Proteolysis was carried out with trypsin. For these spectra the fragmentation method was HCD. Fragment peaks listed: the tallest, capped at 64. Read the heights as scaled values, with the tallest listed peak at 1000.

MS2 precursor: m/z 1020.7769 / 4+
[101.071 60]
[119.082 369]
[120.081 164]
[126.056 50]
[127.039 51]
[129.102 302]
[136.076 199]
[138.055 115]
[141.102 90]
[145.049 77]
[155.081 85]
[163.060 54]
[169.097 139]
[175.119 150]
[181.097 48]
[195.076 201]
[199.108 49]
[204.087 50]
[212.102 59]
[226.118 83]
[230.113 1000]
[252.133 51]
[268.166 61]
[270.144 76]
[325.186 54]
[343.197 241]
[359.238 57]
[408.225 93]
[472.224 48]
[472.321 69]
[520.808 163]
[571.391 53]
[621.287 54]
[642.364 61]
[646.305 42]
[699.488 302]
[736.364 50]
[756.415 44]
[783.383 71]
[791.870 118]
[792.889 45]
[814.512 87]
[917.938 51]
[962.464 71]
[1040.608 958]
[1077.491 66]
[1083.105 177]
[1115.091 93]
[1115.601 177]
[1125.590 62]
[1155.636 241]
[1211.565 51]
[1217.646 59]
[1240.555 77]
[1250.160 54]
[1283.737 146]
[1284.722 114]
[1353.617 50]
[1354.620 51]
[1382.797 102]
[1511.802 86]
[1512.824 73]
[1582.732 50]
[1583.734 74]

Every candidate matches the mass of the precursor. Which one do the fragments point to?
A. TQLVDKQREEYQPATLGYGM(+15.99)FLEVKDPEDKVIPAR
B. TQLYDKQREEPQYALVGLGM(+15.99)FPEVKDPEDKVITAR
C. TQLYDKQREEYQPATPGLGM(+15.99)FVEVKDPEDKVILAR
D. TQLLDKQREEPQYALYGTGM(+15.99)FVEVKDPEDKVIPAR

Candidate C.

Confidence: 99%
Annotation: imm(Q) 101.071 | imm(F) 120.081 | imm(Y) 136.076 | internal-PA-CO 141.102 | internal-PG 155.081 | internal-PA 169.097 | y1 175.119 | internal-TP-H2O 181.097 | internal-TP 199.108 | b2-H2O 212.102 | internal-QP 226.118 | b2 230.113 | internal-PAT-H2O 252.133 | internal-PGL 268.166 | internal-PAT 270.144 | b3-H2O 325.186 | b3 343.197 | y3 359.238 | internal-PGLGM(+15.99) 472.224 | y4 472.321 | y9++ 520.808 | y5 571.391 | b5 621.287 | y11++ 642.364 | y6 699.488 | y13++ 756.415 | b12++ 791.870 | y7 814.512 | b15-NH3++ 917.938 | y9 1040.608 | y20-CH4SO++ 1083.105 | y20++ 1115.091 | y20++ 13C 1115.601 | y10 1155.636 | y11 1283.737 | y12 1382.797 | b12 1582.732 | b12 13C 1583.734